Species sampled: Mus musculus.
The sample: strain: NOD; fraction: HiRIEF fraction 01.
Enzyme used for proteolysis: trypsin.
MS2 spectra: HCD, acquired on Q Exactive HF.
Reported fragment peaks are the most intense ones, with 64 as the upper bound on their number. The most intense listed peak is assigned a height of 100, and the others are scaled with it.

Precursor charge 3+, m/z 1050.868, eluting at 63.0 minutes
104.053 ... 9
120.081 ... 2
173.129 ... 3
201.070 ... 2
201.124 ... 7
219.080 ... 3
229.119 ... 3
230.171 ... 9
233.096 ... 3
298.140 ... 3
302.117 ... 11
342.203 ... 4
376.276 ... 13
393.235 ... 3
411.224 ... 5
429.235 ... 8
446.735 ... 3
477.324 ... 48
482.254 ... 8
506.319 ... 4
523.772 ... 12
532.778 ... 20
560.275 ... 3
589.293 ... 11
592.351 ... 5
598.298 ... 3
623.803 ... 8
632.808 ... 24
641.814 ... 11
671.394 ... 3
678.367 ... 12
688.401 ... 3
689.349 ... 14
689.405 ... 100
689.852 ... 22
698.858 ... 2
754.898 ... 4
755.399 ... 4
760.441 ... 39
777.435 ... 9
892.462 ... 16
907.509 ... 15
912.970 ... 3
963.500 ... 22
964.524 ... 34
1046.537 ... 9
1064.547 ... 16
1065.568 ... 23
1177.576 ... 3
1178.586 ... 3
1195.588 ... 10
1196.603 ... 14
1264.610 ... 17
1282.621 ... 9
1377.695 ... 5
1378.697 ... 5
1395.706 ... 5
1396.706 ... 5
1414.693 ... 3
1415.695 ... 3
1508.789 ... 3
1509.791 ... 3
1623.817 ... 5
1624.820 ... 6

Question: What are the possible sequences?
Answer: (tmt)-YLGDVDATMSILDISMMTGFAPDTK(tmt) (99%)

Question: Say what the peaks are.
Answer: 104.053 imm M | 120.081 imm F | 173.129 SI-CO internal | 201.070 MS-H2O internal | 201.124 SI internal | 219.080 MS internal | 229.119 LD internal | 230.171 tag ion | 233.096 TM internal | 342.203 ILD internal | 376.276 y(1) | 393.235 b(1) | 429.235 SILD internal | 477.324 y(2) | 506.319 b(2) | 592.351 y(3) | 671.394 y(4)-H2O | 678.367 b(4) | 689.405 y(4) | 760.441 y(5) | 777.435 b(5) | 892.462 b(6) | 907.509 y(6) | 963.500 b(7) | 964.524 y(7) | 1046.537 b(8)-H2O | 1064.547 b(8) | 1177.576 b(9)-H2O | 1178.586 b(9)-H2O iso1 | 1195.588 b(9) | 1264.610 b(10)-H2O | 1282.621 b(10) | 1377.695 b(11)-H2O | 1378.697 b(11)-H2O iso1 | 1395.706 b(11) | 1396.706 b(11) iso1 | 1414.693 y(11) | 1415.695 y(11) iso1 | 1508.789 b(12) | 1509.791 b(12) iso1 | 1623.817 b(13) | 1624.820 b(13) iso1

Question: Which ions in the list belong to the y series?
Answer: y1, y2, y3, y4, y5, y6, y7 and y11.

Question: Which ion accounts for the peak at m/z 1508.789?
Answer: m/z 1508.789 is identified as b(12), representing the first 12 residues (YLGDVDATMSIL), charge 1+.

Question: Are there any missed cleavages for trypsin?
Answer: The peptide contains none.